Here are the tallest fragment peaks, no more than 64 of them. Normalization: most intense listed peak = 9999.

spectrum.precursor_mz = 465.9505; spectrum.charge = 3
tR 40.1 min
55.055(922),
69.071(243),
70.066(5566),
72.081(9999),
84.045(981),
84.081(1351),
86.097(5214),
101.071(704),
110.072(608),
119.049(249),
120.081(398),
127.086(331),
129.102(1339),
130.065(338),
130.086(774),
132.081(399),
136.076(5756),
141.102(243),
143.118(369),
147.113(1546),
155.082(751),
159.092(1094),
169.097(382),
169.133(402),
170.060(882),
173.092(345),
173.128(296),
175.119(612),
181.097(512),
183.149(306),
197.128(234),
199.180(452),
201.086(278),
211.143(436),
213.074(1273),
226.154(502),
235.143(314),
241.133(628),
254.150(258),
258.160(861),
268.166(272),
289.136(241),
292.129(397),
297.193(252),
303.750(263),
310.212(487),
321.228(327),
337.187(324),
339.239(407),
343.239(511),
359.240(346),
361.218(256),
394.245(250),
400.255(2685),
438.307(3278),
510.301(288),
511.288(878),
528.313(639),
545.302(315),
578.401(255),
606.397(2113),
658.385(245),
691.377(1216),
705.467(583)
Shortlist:
#1 KPIVPAVYQGPVK, very high
PTMs: none | Formula: C67H110N16O16 | Theoretical neutral mass: 1394.8286 Da | Precursor error: +0.8 ppm | Intensity explained: 77% | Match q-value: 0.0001 | Stretches of unproven order: K1-P2, P5-A6, G10-V12
Peaks accounted for: P immonium (70.07) | V immonium (72.08) | Q-NH3 immonium (84.05) | K-NH3 immonium (84.08) | L/I immonium (86.10) | Q immonium (101.07) | GP-CO internal (127.09) | y1-H2O (129.10) | y1-NH3 (130.09) | Y immonium (136.08) | PA-CO internal (141.10) | y1 (147.11) | GP internal (155.08) | PA internal (169.10) | VP-CO internal (169.13) | VP internal (197.13) | b4-NH3++ (211.14) | b2 (226.15) | GPV internal (254.15) | VPA internal (268.17) | YQ internal (292.13) | PIV internal (310.21) | b3-H2O (321.23) | b3 (339.24) | y4 (400.26) | b4 (438.31) | y5-NH3 (511.29) | y5 (528.31) | a6 (578.40) | b6 (606.40) | y6 (691.38) | b7 (705.47)

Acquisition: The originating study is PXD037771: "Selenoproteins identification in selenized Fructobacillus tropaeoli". This one is from Fructobacillus tropaeoli. The sample: strain: CRL 2034; material: cell-free extract; medium: MRSf; time: 24 h growth; extract: size-exclusion chromatography selenium peak fraction, trypsin digest. Proteolysis: trypsin. Precursors were fragmented using HCD; instrument: Q Exactive HF.